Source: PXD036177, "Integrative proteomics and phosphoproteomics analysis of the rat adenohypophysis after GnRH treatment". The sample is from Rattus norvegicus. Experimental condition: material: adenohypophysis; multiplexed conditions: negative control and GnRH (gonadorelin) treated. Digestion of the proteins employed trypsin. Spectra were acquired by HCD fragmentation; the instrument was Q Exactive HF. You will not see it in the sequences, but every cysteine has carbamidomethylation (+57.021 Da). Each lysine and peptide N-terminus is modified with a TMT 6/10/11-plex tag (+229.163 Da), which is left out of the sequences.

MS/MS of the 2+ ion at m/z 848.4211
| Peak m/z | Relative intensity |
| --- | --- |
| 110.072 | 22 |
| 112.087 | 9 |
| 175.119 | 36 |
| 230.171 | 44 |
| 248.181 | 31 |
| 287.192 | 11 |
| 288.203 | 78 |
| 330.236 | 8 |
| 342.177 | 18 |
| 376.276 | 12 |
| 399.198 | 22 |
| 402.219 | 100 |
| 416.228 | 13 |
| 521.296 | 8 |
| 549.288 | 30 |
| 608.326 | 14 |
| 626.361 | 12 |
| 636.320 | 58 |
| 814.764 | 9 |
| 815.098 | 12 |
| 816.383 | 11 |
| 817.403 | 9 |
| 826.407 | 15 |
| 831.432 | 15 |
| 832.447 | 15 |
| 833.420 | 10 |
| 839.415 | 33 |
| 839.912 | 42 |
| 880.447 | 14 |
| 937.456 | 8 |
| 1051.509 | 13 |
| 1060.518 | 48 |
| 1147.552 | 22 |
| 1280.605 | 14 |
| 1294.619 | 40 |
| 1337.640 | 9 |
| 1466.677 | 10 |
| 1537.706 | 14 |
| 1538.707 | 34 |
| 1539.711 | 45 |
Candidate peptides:
#1 GDFSPFGNTQGPSR (confidence 99%)
Monoisotopic mass: 1694.8215 Da
Bonds covered: 10 of 13
Order taken from the database: P5-F6, T9-Q10, P12-S13
Identified fragments: imm R-NH3 112.087; y(1) 175.119; intact tag 230.171; b(1) 287.192; y(3)-NH3 342.177; y(4)-NH3 399.198; b(2) 402.219; y(4) 416.228; a(3) 521.296; b(3) 549.288; a(4) 608.326; b(4) 636.320; prec-H2O^2 839.415; prec-NH3^2 839.912; b(6) 880.447; b(7) 937.456; b(8) 1051.509; y(10) 1060.518; y(11) 1147.552; b(10) 1280.605; y(12) 1294.619; b(11) 1337.640